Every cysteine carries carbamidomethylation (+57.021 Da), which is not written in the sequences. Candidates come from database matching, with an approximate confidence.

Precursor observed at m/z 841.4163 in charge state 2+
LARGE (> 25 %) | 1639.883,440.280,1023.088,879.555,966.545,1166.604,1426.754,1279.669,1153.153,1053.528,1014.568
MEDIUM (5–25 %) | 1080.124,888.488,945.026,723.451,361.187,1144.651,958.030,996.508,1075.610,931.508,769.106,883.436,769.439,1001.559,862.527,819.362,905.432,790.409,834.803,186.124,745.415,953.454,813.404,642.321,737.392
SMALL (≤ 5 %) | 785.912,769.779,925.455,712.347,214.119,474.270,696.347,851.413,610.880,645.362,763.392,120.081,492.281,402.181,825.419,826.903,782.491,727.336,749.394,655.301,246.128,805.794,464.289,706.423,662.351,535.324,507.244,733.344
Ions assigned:
* 120.081 = F immonium
* 246.128 = a2
* 402.181 = b3
* 464.289 = y4
* 535.324 = y5
* 696.347 = y13-NH3++
* 737.392 = y7
* 996.508 = y9
Peptide call: CLQLGNMQMAAGFLK
Probability: 90%
Other candidates: nothing close
PTMs: only the fixed ones | Monoisotopic mass: 1680.8150 Da | Protein: PCI domain-containing protein (BN1205_049050, A0A125YMP6) | Protein positions: 235-249 | Species: Toxoplasma gondii | Precursor neutral mass: 1680.818 Da | Residues the ladder does not order: C1-Q3, L4-N6, M7-Q8, M9-A10, G12-K15
Likely also present: NVFIIGATNRPDIIDPAILRPGR (3+), giving b2 214.119, b3 361.187, b4 474.270, y8 879.555, b15 1639.883

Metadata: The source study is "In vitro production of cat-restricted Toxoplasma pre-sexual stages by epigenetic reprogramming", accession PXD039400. Species listed for the study: Homo sapiens and Toxoplasma gondii RH. The sample: strain: RH AP2XII-1 mAID / AP2XI-2 mAID; material: infected human foreskin fibroblast cells; genotype: AP2XII-1 and AP2XI-2 conditional double knockdown (auxin-inducible degron); treatment: indole-3-acetic acid (AP2 depletion); time: 48 h; medium: DMEM with 10% fetal bovine serum. Protein cleavage by trypsin. Data acquired on Q Exactive HF.